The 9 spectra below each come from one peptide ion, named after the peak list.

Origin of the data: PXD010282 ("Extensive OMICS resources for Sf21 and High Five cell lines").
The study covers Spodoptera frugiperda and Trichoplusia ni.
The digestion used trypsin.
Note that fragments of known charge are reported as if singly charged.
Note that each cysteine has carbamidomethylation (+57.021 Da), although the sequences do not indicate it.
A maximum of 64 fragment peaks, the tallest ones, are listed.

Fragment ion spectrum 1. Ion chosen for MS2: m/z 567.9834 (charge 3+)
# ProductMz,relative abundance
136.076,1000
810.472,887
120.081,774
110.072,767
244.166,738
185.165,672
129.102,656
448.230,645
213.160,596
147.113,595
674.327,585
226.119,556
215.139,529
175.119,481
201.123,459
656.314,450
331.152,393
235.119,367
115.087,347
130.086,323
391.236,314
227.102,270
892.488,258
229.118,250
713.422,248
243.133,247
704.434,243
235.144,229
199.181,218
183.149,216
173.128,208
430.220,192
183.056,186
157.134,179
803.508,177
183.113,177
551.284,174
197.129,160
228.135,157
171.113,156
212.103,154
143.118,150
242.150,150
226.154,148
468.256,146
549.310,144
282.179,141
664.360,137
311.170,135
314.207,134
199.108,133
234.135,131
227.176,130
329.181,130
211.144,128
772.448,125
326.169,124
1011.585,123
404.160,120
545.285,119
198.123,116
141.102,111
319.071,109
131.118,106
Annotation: {"y1": 147.113, "y2": 244.166, "y3": 391.236, "y6": 704.434, "y7": 803.508, "b2": 235.119, "b4": 448.230, "b5": 545.285, "b6": 674.327, "y1-H2O": 129.102, "y1-NH3": 130.086, "y2-H2O": 226.154, "y9-NH3": 1011.585, "b3-H2O": 331.152, "b4-H2O": 430.220, "b6-H2O": 656.314, "int. PNV": 311.170, "int. SLI": 314.207, "int. VPE": 326.169, "int. PEPQV": 551.284, "imm(H)": 110.072, "imm(F)": 120.081}
Proposed sequence: HPNVPEPQVSLIFPK
Reliability: 99%
Molecular formula: C80H124N20O21
Mass error: +2.0 ppm
Backbone bonds with an ion: 9 of 14
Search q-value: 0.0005
Residues the ladder does not order: H1-P2, N3-V4, P7-Q8, S10-I12

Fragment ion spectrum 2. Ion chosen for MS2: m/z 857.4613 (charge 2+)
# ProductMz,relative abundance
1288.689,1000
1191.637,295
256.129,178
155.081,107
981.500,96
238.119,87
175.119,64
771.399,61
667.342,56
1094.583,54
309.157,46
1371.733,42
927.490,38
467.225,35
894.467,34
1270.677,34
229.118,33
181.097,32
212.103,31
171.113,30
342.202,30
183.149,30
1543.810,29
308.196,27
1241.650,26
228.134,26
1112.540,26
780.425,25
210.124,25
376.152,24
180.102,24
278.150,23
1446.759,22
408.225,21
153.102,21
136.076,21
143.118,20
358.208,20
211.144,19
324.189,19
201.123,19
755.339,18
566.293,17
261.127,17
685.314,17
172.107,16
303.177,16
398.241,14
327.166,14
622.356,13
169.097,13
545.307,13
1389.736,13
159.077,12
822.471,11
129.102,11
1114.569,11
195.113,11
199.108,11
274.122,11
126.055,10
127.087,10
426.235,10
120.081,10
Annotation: {"y1": 175.119, "y3": 467.225, "y4": 566.293, "y5": 667.342, "y6": 780.425, "y7": 894.467, "y8": 981.500, "y9": 1094.583, "y10": 1191.637, "y11": 1288.689, "y12": 1389.736, "y13": 1446.759, "y14": 1543.810, "b2": 171.113, "b5": 426.235, "y11-H2O": 1270.677, "y12-H2O": 1371.733, "b2-H2O": 153.102, "b5-H2O": 408.225, "a2": 143.118, "a5": 398.241, "int. PG-CO": 127.087, "int. PG": 155.081, "int. GT": 159.077, "int. AP": 169.097, "int. TP-H2O": 181.097, "int. PL-CO": 183.149, "int. PP": 195.113, "int. TP": 199.108, "int. LS": 201.123, "int. PL": 211.144, "int. NI": 228.134, "int. PGT-H2O": 238.119, "int. PGT": 256.129, "int. PPL": 308.196, "int. APGT": 327.166, "int. PPLSNI": 622.356, "imm(Y)": 136.076}
Proposed sequence: VAPGTPPLSNITVYER
Reliability: 99%
Molecular formula: C77H124N20O24
Mass error: -1.0 ppm
Backbone bonds with an ion: 13 of 15
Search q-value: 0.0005
Residues the ladder does not order: V1-A2, Y14-E15

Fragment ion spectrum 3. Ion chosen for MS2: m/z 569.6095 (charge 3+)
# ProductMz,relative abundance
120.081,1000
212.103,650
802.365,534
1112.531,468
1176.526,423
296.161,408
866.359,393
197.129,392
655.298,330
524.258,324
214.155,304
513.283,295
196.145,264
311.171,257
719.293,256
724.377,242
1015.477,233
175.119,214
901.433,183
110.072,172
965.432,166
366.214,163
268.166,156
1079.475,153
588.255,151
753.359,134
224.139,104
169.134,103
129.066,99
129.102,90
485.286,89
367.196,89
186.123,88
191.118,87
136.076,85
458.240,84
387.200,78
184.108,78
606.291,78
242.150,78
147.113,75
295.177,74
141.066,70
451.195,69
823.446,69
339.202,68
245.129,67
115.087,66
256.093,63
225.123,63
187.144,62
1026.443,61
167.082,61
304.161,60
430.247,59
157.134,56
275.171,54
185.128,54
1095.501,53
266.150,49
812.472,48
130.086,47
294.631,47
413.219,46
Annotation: {"y1": 175.119, "y2": 304.161, "y3": 451.195, "y4": 588.255, "y4^2": 294.631, "y5": 719.293, "y6": 866.359, "y7": 965.432, "y8": 1079.475, "y9": 1176.526, "b2": 242.150, "y3-CH4SO": 387.200, "y4-CH4SO": 524.258, "y5-CH4SO": 655.298, "y6-CH4SO": 802.365, "y7-CH4SO": 901.433, "y8-CH4SO": 1015.477, "y9-CH4SO": 1112.531, "b2-H2O": 224.139, "b2-NH3": 225.123, "b3-H2O": 295.177, "b3-NH3": 296.161, "b4-H2O": 366.214, "b4-NH3": 367.196, "b5-H2O": 513.283, "b7-H2O": 724.377, "b8-H2O": 823.446, "a2": 214.155, "int. LA-CO": 157.134, "int. PN-CO": 184.108, "int. LA": 185.128, "int. PN": 212.103, "int. FP": 245.129, "int. PNV": 311.171, "int. FPNV": 458.240, "imm(H)": 110.072, "imm(F)": 120.081}
Proposed sequence: QLAAFPNVFMHM[Oxidation]ER
Reliability: 99%
Molecular formula: C76H115N21O20S2
Mass error: -0.1 ppm
Backbone bonds with an ion: 10 of 13
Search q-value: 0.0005
Residues the ladder does not order: Q1-L2, A3-F5

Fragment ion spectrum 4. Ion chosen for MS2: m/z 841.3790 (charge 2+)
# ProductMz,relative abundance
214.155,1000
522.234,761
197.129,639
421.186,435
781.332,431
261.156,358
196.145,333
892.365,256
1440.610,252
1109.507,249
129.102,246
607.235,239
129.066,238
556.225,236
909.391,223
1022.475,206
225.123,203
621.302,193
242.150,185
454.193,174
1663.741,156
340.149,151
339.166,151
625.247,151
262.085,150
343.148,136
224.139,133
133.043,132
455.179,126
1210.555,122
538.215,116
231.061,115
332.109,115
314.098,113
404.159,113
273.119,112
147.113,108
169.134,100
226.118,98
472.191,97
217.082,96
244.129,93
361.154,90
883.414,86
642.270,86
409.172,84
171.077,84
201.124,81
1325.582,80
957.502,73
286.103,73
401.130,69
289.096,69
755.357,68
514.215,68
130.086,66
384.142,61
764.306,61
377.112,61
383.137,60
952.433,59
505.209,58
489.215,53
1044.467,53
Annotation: {"y1": 147.113, "y2": 261.156, "y3": 421.186, "y4": 522.234, "y5": 621.302, "y6": 781.332, "y7": 909.391, "y8": 1022.475, "y9": 1109.507, "y10": 1210.555, "y11": 1325.582, "y12": 1440.610, "b2": 242.150, "y1-H2O": 129.102, "y1-NH3": 130.086, "y2-NH3": 244.129, "y3-NH3": 404.159, "y4-NH3": 505.209, "y6-NH3": 764.306, "y7-NH3": 892.365, "b2-H2O": 224.139, "b2-NH3": 225.123, "b3-H2O": 339.166, "b3-NH3": 340.149, "b4-H2O": 454.193, "b4-NH3": 455.179, "b5-NH3": 556.225, "b6-H2O": 642.270, "b7-H2O": 755.357, "b8-H2O": 883.414, "a2": 214.155, "int. SL": 201.124, "int. DT": 217.082, "int. DD": 231.061, "int. TC": 262.085, "int. QC": 289.096, "int. DDT-H2O": 314.098, "int. DDT": 332.109, "int. CVT": 361.154, "int. SLQC": 489.215, "imm(C(cam))": 133.043}
Proposed sequence: QIDDTSLQCVTCNK
Reliability: 99%
Molecular formula: C66H112N20O27S2
Mass error: -0.8 ppm
Backbone bonds with an ion: 12 of 13
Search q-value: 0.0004
Source protein: Uncharacterized protein LOC118270667 (LOC118270667, A0A9R0EWV4)
Protein positions: 166-179
Protein's organism: Spodoptera frugiperda
Residues the ladder does not order: Q1-I2

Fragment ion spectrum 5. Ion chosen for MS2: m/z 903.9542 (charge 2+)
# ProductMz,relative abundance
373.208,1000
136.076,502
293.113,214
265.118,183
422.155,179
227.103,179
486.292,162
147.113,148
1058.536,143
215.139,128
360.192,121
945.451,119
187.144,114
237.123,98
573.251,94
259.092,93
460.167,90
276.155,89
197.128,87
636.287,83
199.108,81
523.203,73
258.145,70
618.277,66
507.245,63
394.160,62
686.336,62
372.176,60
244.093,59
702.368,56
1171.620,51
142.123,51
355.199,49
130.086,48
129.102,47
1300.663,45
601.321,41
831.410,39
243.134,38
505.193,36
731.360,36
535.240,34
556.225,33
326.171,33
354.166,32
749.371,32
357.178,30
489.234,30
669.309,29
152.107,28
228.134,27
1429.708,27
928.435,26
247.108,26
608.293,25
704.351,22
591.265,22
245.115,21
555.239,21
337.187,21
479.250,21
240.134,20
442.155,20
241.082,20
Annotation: {"y1": 147.113, "y2": 276.155, "y3": 373.208, "y4": 486.292, "y5": 601.321, "y6": 702.368, "y7": 831.410, "y8": 945.451, "y9": 1058.536, "y10": 1171.620, "y11": 1300.663, "y12": 1429.708, "b2": 215.139, "b4": 507.245, "b5": 636.287, "b6": 749.371, "y1-H2O": 129.102, "y1-NH3": 130.086, "y2-H2O": 258.145, "y3-H2O": 355.199, "b2-H2O": 197.128, "b3-H2O": 360.192, "b4-H2O": 489.234, "b5-H2O": 618.277, "b6-H2O": 731.360, "a2": 187.144, "a4": 479.250, "a5": 608.293, "int. PE-CO": 199.108, "int. PE": 227.103, "int. LN": 228.134, "int. TY-CO": 237.123, "int. EE-H2O": 241.082, "int. EI": 243.134, "int. NE": 244.093, "int. TY-H2O": 247.108, "int. EE": 259.092, "int. TY": 265.118, "int. YE": 293.113, "int. DIP": 326.171, "int. EEI-H2O": 354.166, "int. LNE": 357.178, "int. EEI": 372.176, "int. TYE": 394.160, "int. YEE": 422.155, "int. NETD": 460.167, "int. TYEE": 523.203, "int. YEEI": 535.240, "imm(Y)": 136.076}
Proposed sequence: LTYEEILNETDIPEK
Reliability: 99%
Molecular formula: C80H127N17O30
Mass error: +0.2 ppm
Backbone bonds with an ion: 13 of 14
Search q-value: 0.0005
Residues the ladder does not order: L1-T2

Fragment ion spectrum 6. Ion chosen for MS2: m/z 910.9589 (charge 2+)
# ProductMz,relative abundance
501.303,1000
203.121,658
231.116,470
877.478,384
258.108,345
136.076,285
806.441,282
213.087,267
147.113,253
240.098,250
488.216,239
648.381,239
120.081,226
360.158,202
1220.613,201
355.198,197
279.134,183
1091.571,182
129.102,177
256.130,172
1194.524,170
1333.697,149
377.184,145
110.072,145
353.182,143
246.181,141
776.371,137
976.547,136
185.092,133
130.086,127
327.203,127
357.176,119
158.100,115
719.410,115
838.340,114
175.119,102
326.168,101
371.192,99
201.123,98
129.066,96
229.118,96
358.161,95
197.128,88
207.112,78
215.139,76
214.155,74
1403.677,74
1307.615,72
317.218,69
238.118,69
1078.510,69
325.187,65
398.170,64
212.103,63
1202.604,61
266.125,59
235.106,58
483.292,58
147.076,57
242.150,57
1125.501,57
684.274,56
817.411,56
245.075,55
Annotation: {"y1": 147.113, "y2": 246.181, "y3": 317.218, "y5": 501.303, "y7": 719.410, "y8": 806.441, "y9": 877.478, "y10": 976.547, "y11": 1091.571, "y12": 1220.613, "y13": 1333.697, "b2": 231.116, "b3": 360.158, "b4": 488.216, "y1-H2O": 129.102, "y1-NH3": 130.086, "y5-H2O": 483.292, "y12-H2O": 1202.604, "a2": 203.121, "int. PS": 185.092, "int. VE-CO": 201.123, "int. QI-CO": 214.155, "int. VE": 229.118, "int. PSA-H2O": 238.118, "int. EQ-H2O": 240.098, "int. QI": 242.150, "int. ED": 245.075, "int. PSA": 256.130, "int. EQ": 258.108, "int. EQI-H2O": 353.182, "int. PSAV": 355.198, "int. VEQ": 357.176, "int. IED": 358.161, "int. EQI": 371.192, "int. ASAF": 377.184, "imm(F)": 120.081}
Proposed sequence: MVEQIEDVASAFPSAVK
Reliability: 99%
Molecular formula: C80H129N19O27S
Mass error: +0.4 ppm
Backbone bonds with an ion: 13 of 16
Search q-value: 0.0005
Residues the ladder does not order: M1-V2, A11-F12, P13-S14

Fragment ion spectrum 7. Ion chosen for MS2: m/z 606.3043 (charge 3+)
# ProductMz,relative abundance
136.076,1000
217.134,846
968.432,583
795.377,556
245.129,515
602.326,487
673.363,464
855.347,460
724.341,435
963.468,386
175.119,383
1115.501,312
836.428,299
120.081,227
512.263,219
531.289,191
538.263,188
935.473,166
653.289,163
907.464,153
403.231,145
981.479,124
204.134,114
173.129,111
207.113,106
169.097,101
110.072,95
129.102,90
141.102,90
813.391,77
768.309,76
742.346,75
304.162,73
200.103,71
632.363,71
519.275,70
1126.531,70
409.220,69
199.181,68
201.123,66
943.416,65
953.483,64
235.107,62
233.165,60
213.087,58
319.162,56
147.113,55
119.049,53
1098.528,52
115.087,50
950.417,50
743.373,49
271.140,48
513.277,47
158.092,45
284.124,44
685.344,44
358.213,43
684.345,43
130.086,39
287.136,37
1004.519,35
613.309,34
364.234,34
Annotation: {"y1": 175.119, "y2": 304.162, "y3": 403.231, "y4": 531.289, "y5": 602.326, "y6": 673.363, "y7": 836.428, "y8": 907.464, "y9": 1004.519, "b6": 742.346, "b7": 813.391, "b9": 981.479, "y1-NH3": 158.092, "y2-NH3": 287.136, "y4-H2O": 513.277, "b4-H2O": 512.263, "b6-H2O": 724.341, "b7-H2O": 795.377, "b9-H2O": 963.468, "b10-H2O": 1126.531, "a9": 953.483, "int. AP-CO": 141.102, "int. AP": 169.097, "int. AQ": 200.103, "int. AY-CO": 207.113, "int. PD": 213.087, "int. PF-CO": 217.134, "int. AY": 235.107, "int. PF": 245.129, "int. AAQ": 271.140, "int. PDA": 284.124, "int. PFRPD": 613.309, "int. PFRPDA": 684.345, "imm(F)": 120.081, "imm(Y)": 136.076}
Proposed sequence: EPFRPDAPAYAAQVER
Reliability: 99%
Molecular formula: C81H121N23O25
Mass error: +0.4 ppm
Backbone bonds with an ion: 10 of 15
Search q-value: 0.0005
Residues the ladder does not order: E1-D6

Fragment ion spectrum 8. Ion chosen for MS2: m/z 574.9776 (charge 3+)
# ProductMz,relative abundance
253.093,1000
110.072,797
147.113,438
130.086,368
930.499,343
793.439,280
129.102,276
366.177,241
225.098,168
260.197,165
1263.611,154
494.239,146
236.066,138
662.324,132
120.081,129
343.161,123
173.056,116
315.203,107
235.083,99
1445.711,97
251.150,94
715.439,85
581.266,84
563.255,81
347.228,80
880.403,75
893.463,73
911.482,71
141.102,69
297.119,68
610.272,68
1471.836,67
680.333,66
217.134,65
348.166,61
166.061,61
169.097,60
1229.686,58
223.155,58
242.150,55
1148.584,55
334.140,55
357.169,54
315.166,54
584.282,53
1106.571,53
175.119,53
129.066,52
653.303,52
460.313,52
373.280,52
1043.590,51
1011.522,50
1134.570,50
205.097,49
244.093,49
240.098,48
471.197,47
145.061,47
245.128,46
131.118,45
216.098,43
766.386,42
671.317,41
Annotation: {"y1": 147.113, "y2": 260.197, "y3": 347.228, "y4": 460.313, "y7": 793.439, "y8": 930.499, "y9": 1043.590, "y11": 1229.686, "b2": 253.093, "b3": 366.177, "b4": 494.239, "b5": 581.266, "b6": 680.333, "b10": 1134.570, "b11": 1263.611, "y1-H2O": 129.102, "y1-NH3": 130.086, "b2-H2O": 235.083, "b3-H2O": 348.166, "b5-H2O": 563.255, "b6-H2O": 662.324, "b13-H2O": 1445.711, "a2": 225.098, "a10": 1106.571, "int. GF": 205.097, "int. QS": 216.098, "int. HI-CO": 223.155, "int. IQ": 242.150, "int. HI": 251.150, "int. QSV": 315.166, "int. GFE": 334.140, "int. HGFE": 471.197, "imm(H)": 110.072, "imm(F)": 120.081}
Proposed sequence: DHIQSVLHGFELSIK
Reliability: 99%
Molecular formula: C78H123N21O23
Mass error: +0.5 ppm
Backbone bonds with an ion: 12 of 14
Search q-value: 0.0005
Residues the ladder does not order: D1-H2, G9-F10

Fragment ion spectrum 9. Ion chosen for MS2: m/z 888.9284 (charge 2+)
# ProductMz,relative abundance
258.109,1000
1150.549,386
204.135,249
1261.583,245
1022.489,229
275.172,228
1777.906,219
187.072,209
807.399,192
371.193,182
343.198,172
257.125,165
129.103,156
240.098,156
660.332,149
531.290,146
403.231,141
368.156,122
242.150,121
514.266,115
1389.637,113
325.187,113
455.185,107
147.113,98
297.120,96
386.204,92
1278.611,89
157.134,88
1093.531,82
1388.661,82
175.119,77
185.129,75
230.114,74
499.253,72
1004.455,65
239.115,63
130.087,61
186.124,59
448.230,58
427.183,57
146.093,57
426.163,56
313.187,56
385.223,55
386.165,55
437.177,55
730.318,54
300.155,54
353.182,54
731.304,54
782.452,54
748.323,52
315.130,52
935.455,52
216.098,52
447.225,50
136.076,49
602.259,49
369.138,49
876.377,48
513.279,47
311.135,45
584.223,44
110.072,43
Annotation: {"y1": 147.113, "y2": 204.135, "y3": 275.172, "y4": 403.231, "y5": 531.290, "y6": 660.332, "y7": 807.399, "y8": 935.455, "y9": 1022.489, "y10": 1093.531, "y11": 1150.549, "y12": 1278.611, "b2": 187.072, "b3": 258.109, "b4": 371.193, "b5": 499.253, "y1-H2O": 129.103, "y1-NH3": 130.087, "y2-H2O": 186.124, "y4-H2O": 385.223, "y4-NH3": 386.204, "y5-NH3": 514.266, "y12-NH3": 1261.583, "y13-H2O": 1388.661, "y13-NH3": 1389.637, "b3-H2O": 240.098, "b4-H2O": 353.182, "a3": 230.114, "a4": 343.198, "int. AL-CO": 157.134, "int. AL": 185.129, "int. SQ": 216.098, "int. LQ": 242.150, "int. QQ": 257.125, "int. DAL": 300.155, "int. ALQ": 313.187, "int. EQQ-H2O": 368.156, "int. EQQ": 386.165}
Proposed sequence: ADALQQGASQFEQQAGK
Reliability: 99%
Molecular formula: C74H117N23O28
Mass error: -0.9 ppm
Backbone bonds with an ion: 15 of 16
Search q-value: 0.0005
Residues the ladder does not order: A1-D2